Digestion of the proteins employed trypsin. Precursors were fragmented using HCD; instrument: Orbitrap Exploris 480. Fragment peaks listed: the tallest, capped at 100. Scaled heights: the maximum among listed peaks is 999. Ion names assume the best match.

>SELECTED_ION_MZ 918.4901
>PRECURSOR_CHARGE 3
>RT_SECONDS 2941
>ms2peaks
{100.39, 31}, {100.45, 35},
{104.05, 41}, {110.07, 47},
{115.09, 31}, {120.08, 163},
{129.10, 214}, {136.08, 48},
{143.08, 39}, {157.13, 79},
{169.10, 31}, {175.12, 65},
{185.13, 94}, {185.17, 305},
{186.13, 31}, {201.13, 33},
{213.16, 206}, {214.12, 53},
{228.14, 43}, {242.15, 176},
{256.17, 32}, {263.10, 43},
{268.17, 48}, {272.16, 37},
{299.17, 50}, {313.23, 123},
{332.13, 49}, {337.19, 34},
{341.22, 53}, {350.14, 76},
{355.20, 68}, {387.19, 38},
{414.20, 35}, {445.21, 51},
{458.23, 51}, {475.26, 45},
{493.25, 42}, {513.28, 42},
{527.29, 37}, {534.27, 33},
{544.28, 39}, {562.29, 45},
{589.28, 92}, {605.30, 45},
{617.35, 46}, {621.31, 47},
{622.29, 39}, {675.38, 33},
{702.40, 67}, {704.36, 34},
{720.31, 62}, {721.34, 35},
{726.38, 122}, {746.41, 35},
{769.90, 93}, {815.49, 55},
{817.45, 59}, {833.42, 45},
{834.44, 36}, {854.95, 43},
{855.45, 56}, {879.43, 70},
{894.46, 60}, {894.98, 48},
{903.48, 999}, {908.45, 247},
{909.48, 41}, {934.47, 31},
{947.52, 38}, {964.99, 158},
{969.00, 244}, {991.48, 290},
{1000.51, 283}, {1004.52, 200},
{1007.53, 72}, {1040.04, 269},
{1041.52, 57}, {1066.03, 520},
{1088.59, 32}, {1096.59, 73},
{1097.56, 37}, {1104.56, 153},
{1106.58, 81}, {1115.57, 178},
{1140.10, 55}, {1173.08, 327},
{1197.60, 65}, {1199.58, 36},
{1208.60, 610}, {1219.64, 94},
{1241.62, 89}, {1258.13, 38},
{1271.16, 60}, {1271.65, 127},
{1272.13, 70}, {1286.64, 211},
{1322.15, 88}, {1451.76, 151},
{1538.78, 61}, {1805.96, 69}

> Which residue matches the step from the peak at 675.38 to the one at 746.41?
The distance between the peaks is 71.03, which fits the residue mass of alanine (A), 71.04.

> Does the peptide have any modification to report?
No, none to report.

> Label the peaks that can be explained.
104.05 Imm-M
110.07 Imm-H
115.09 int AA-28
120.08 Imm-F
143.08 int AA
175.12 y1
185.17 a2
201.13 int SL
213.16 b2
256.17 int LAA
263.10 int FD
268.17 int PGL
272.16 int SLA
332.13 int FDS-18
350.14 int FDS
355.20 int PGLS
475.26 b4
544.28 b5-18
562.29 b5
589.28 y5
621.31 y11(2+)
675.38 b6
720.31 y6
726.38 y13(2+)
746.41 b7
769.90 y14(2+)
817.45 b8
833.42 y7
854.95 y16(2+)
855.45 y16(2+) M+1
894.46 y17-18(2+)
894.98 y17-17(2+)
903.48 y17(2+)
934.47 y8
969.00 y18(2+)
991.48 y9
1004.52 y19(2+)
1040.04 y20(2+)
1096.59 y21(2+)
1104.56 y10
1140.10 y22(2+)
1197.60 y23(2+)
1241.62 y11
1271.16 y24(2+)
1271.65 y24(2+) M+1
1451.76 y13
1538.78 y14
1805.96 y17

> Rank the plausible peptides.
LVFDSLAAMPGLSPLHIGTLMGPMER [very likely, 90%]
Probably co-isolated: IAGVADVMALGMDMFKVKSAVEGASMK, 3+, precursor 919.47. Ions: b2 185.13, b3 242.15, b4 341.22, y5 493.25, b6 527.29, y6 622.29, y9 879.43, y10 1007.53